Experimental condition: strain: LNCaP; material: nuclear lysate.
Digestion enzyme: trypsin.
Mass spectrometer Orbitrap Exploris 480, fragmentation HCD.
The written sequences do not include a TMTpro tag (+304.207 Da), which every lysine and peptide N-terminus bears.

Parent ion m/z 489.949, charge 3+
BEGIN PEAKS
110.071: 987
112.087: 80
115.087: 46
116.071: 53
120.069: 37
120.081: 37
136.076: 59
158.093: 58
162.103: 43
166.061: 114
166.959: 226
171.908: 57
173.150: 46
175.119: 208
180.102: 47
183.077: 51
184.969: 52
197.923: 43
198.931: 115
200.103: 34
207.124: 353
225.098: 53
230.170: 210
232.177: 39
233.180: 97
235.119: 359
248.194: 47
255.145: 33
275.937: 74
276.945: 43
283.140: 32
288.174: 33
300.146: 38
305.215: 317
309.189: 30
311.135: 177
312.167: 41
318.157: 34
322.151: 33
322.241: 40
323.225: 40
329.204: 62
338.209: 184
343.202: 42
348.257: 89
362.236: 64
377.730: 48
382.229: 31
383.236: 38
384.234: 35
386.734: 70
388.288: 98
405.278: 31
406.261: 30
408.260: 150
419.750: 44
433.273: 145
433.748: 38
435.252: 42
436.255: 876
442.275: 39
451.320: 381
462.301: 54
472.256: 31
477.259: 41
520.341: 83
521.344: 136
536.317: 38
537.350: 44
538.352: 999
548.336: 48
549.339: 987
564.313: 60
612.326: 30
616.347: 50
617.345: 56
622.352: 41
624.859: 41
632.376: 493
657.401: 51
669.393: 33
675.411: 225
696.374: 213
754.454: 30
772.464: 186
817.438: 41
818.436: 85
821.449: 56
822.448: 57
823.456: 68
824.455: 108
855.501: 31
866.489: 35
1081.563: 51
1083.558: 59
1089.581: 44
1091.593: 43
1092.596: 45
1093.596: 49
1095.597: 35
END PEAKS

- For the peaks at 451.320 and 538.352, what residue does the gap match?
  Observed 87.032, residue mass 87.032, matched to serine (S).

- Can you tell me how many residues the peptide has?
  Length: 7 residues.

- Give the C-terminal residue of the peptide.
  It is lysine (K).

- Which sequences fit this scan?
  MLM(ox)PHSK
Assignment confidence: confident

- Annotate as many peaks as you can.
  110.071 imm H, 207.124 int PH-28, 225.098 int HS, 235.119 int PH, 305.215 intact tag, 322.151 int PHS, 329.204 y3-18^2+, 338.209 y3^2+, 377.730 y4-18^2+, 386.734 y4^2+, 408.260 a1, 436.255 b1, 451.320 y1, 520.341 y2-18, 521.344 a2, 538.352 y2, 549.339 b2, 632.376 b3-64, 657.401 y3-18, 675.411 y3, 696.374 b3, 754.454 y4-18, 772.464 y4, 855.501 y5-64, 866.489 b5-64

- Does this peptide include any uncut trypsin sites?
  No missed sites.

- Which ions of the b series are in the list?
  b1, b2 and b3.